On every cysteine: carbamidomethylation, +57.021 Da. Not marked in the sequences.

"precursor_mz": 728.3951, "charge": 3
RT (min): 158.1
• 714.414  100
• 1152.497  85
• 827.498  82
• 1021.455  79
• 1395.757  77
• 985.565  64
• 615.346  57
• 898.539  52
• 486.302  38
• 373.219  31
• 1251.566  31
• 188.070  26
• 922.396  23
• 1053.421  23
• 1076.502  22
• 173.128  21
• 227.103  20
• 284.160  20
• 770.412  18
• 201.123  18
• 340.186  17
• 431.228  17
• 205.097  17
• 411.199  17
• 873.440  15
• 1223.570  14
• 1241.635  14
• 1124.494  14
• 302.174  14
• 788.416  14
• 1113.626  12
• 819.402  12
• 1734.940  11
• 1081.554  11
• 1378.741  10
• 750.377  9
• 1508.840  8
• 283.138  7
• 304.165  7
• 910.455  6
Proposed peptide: TVTFPEIPANQSAIVEIPTR - 99%
Explained intensity: 64% | Observed mass: 2182.163 Da | Termini: one end was not made by the enzyme | Order not fixed by the main ion series: T1-V2, P5-E6, P8-N10, P18-R20
Interpreted peaks:
y(6) 714.414
y(7) 827.498
y(13) 1395.757
y(9) 985.565
y(5) 615.346
y(8) 898.539
y(4) 486.302
y(3) 373.219
a(2) 173.128
internal-PE 227.103
b(3)-H2O 284.160
b(7)-H2O 770.412
b(2) 201.123
internal-PEI 340.186
b(4)-H2O 431.228
internal-PANQ 411.199
b(3) 302.174
b(7) 788.416
y(10) 1113.626
y(16) 1734.940
y(13)-NH3 1378.741
y(14) 1508.840
internal-PAN 283.138

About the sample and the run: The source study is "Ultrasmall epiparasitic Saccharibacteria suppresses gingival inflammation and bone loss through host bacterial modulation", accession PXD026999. In terms of species, the sample is from Schaalia odontolytica. The sample: material: cell wall; medium: brain heart infusion (BHI) broth; time: 24 h growth; extract: mutanolysin-released cell wall proteins. Enzyme used for proteolysis: trypsin. Acquisition instrument: Orbitrap Fusion.